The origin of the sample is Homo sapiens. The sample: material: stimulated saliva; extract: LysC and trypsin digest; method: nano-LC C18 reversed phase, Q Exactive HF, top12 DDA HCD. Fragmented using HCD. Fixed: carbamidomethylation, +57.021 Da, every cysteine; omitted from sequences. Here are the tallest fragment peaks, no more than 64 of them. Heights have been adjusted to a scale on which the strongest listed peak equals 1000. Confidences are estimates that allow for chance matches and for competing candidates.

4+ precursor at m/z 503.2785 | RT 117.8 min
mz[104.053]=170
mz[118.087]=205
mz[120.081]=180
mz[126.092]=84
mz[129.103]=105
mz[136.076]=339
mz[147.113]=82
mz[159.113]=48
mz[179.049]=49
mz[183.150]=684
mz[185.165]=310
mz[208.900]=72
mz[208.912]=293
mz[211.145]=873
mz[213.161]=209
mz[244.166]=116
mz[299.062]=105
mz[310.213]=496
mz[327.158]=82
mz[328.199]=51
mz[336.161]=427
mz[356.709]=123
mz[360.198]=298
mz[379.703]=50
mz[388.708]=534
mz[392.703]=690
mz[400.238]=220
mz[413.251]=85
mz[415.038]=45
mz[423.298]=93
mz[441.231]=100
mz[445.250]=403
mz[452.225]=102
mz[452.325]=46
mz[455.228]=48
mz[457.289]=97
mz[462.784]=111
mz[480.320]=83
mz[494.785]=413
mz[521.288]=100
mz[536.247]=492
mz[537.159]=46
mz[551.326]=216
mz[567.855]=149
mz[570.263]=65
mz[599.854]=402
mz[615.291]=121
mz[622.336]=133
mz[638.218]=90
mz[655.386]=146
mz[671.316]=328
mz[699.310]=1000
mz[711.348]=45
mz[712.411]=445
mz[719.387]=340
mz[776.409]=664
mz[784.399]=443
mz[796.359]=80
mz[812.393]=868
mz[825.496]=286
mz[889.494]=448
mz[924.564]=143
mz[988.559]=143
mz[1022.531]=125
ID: TYRDYLPLVLGPTAM(+15.99)RK
Estimated confidence: very high, 99%
Elemental formula: C91H148N24O25S
Calculated mass: 2009.0768 Da
Intensity explained: 80%
Bonds covered: 11 of 16
Protein match: Myeloperoxidase (MPO, P05164)
Protein positions: 458-474
Assigned peaks: 104.053 imm. M, 129.103 y1-H2O, 136.076 imm. Y, 147.113 y1, 183.150 internal LP-CO, 185.165 internal LV-CO, 211.145 internal LP, 213.161 internal LV, 310.213 internal PLV, 328.199 y6-CH4SO++, 356.709 y7-CH4SO++, 360.198 y6++, 379.703 y7-H2O++, 388.708 y7++, 400.238 y11+++, 413.251 y8-CH4SO++, 423.298 internal LPLV, 445.250 y8++, 455.228 b7++, 457.289 y4-CH4SO, 462.784 y9-CH4SO++, 480.320 internal PLVLG, 494.785 y9++, 521.288 y4, 536.247 b4, 551.326 y10++, 567.855 y11-CH4SO++, 599.854 y11++, 622.336 y5, 655.386 y6-CH4SO, 671.316 a5, 699.310 b5, 712.411 y7-CH4SO, 719.387 y6, 776.409 y7, 784.399 a6, 812.393 b6, 825.496 y8-CH4SO, 889.494 y8, 924.564 y9-CH4SO, 988.559 y9, 1022.531 b8